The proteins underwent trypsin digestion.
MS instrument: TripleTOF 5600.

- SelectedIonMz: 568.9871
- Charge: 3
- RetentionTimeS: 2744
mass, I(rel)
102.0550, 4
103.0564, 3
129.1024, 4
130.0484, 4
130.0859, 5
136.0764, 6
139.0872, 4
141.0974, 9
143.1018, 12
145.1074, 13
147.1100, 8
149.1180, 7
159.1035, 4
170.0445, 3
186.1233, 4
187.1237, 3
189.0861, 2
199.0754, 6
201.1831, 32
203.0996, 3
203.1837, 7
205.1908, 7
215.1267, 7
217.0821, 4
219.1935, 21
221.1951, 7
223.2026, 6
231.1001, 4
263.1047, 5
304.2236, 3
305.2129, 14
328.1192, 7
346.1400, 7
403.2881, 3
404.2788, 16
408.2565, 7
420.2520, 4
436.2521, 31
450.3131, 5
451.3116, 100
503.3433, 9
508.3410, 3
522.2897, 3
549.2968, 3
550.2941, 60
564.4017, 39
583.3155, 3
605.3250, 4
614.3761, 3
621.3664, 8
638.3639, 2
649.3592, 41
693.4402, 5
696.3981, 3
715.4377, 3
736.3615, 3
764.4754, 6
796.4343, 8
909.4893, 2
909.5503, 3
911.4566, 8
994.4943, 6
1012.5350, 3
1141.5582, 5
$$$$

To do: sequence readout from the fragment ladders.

A neutral mass of 1703.939 Da follows from the precursor at m/z 568.9871 with charge 3+.

With water plus a proton (19.018) as the starting point, the y ladder from the C-terminus reads:
y1 451.3116: +432.2938 = K(+304.21)
y2 564.4017: +113.0901 = L/I
y3 693.4402: +129.0385 = E
Difference between MH+ and the last y ion: 1011.51 = an open gap

b series, read from the N-terminus, beginning at a proton (1.007):
b1 436.2521: +435.2448 = M with the terminal +304.21
b2 550.2941: +114.0420 = N
b3 649.3592: +99.0651 = V
b4 796.4343: +147.0751 = F
b5 911.4566: +115.0223 = D
b7 1141.5582: +230.1016 = a gap, perhaps E + T, or M + V
Between the last b ion and the whole peptide (MH+ - H2O): 545.38 = a gap, perhaps K(+304.21) + L/I

Across the two ladders, b 911.4566 to the complement of y 693.4402: 101.06 = T

The match is the peptide [iTRAQ8plex]-MNVFDTELK[iTRAQ8plex]. Its calculated mass is 1703.938 Da. The mass differences alone cannot distinguish L from I.

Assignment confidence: very strong, 99%
Annotation: imm E (102.06); internal DT-CO (189.09); internal DT (217.08); cleaved tag (305.21); a(1) (408.26); b(1) (436.25); y(1) (451.31); b(2) (550.29); y(2) (564.40); a(3) (621.37); b(3) (649.36); y(3) (693.44); b(4) (796.43); b(5) (911.46); b(6)-H2O (994.49); b(7) (1141.56)